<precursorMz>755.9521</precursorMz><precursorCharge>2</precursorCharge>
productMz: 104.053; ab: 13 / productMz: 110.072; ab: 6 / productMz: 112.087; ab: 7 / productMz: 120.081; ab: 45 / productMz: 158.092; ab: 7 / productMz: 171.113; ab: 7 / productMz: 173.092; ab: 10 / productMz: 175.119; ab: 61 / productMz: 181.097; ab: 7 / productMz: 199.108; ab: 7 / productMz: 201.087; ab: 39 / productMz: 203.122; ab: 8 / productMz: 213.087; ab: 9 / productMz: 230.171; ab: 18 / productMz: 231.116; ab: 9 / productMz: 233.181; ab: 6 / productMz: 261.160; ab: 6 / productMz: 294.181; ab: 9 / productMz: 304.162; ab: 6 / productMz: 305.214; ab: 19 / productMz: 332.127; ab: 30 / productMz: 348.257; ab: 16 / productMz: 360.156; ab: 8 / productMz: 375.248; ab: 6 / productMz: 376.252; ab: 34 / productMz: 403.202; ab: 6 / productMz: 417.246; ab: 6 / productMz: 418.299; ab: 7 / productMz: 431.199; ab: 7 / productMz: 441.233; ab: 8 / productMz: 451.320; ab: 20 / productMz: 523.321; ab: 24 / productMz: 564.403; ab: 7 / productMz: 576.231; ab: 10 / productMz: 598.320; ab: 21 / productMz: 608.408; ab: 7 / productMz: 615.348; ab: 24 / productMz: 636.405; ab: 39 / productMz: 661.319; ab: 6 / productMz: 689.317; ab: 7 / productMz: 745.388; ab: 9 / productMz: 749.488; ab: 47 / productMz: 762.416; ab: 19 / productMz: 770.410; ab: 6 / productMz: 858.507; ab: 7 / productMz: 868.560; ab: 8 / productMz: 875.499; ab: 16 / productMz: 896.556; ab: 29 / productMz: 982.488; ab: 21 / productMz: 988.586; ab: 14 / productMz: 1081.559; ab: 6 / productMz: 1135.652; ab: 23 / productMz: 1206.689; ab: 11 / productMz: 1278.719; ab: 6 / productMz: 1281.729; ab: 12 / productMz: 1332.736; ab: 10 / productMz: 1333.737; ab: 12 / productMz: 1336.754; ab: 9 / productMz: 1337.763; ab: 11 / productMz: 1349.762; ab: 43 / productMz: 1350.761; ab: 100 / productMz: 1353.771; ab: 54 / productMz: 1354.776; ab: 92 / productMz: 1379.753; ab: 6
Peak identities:
- y1 +R, 175.119
- y2 +E, 304.162
- y3 +I, 417.246
- y5 +PT, 615.348
- y6 +F, 762.416
- y7 +L, 875.499
- y8 +L, 988.586
- y9 +F, 1135.652
- b1 +[TMTpro]-A, 376.252
- b2 +F, 523.321
- b3 +L, 636.405
- b4 +L, 749.488
- b5 +F, 896.556
- y1-NH3, 158.092
- y5-NH3, 598.320
- y6-NH3, 745.388
- a1, 348.257
- a3, 608.408
- a5, 868.560
- int PTIE, 441.233
- imm. R-NH3, 112.087
- imm. F, 120.081
- cleaved tag, 305.214
Interpretation: [TMTpro]-AFLLFPTIER (99%)
PTMs: a TMTpro tag on the N-terminus
Mass error: +1.1 ppm
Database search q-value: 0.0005
Residues the ladder does not order: P6-T7

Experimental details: Sample conditions: organism: Homo sapiens; influenza A virus; strain: A549; material: cells; fraction: F14. Proteins were proteolysed with trypsin. Ions fragmented via HCD.